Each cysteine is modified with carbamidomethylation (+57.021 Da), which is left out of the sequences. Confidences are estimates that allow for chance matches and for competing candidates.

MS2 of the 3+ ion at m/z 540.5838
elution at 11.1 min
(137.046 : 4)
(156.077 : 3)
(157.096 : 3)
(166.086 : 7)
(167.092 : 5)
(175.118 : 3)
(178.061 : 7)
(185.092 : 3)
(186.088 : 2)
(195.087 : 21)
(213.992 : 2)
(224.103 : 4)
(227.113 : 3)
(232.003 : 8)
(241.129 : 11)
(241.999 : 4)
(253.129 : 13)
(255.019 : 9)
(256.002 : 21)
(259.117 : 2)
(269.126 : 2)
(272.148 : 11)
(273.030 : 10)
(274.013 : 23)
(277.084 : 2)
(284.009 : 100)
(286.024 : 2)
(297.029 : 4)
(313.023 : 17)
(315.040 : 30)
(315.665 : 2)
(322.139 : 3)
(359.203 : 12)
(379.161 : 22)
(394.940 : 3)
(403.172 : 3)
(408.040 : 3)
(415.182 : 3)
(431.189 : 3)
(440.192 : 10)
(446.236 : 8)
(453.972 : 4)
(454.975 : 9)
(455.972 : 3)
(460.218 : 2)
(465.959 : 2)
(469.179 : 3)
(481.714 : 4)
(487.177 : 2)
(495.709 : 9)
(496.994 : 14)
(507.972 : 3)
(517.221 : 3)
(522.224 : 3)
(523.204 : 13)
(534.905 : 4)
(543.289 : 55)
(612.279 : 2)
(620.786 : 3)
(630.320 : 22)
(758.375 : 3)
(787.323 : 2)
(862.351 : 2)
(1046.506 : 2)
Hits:
#1 GHGQHGSGSGQSPSPSR - very strong
Molecular formula: C63H98N26O25; Monoisotopic mass: 1618.7196 Da; Error: +6.1 ppm; Intensity explained: 30%; Cleavages seen: 10 of 16; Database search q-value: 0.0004; From protein: Hornerin (HRNR, Q86YZ3); Residues whose order the peaks leave open: G1-H2, G3-Q4, G6-S9, P15-S16
Explained peaks: 167.092: a2 | 175.118: y1 | 195.087: b2 | 259.117: b5 2+ | 272.148: y5 2+ | 315.665: y6 2+ | 322.139: b7-H2O 2+ | 359.203: y3 | 403.172: b9 2+ | 446.236: y4 | 495.709: b11 2+ | 517.221: b5 | 534.905: precursor-NH3 3+ | 543.289: y5 | 612.279: y13-NH3 2+ | 620.786: y13 2+ | 630.320: y6 | 758.375: y7 | 787.323: b9-H2O | 862.351: b10

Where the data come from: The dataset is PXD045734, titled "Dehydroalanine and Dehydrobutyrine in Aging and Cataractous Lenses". The biological material was derived from Homo sapiens. Lens regions homogenized and split into water-soluble, urea-soluble and urea-insoluble fractions; reduced, alkylated, trypsin-digested, STAGE-tip cleaned; nanoLC C18 90-min gradient, Q Exactive Plus, data-dependent HCD MS/MS. The sample: material: lens fiber cells; extract: urea-insoluble fraction; lens region: cortex. The peptides result from digestion with trypsin. Acquired with HCD fragmentation.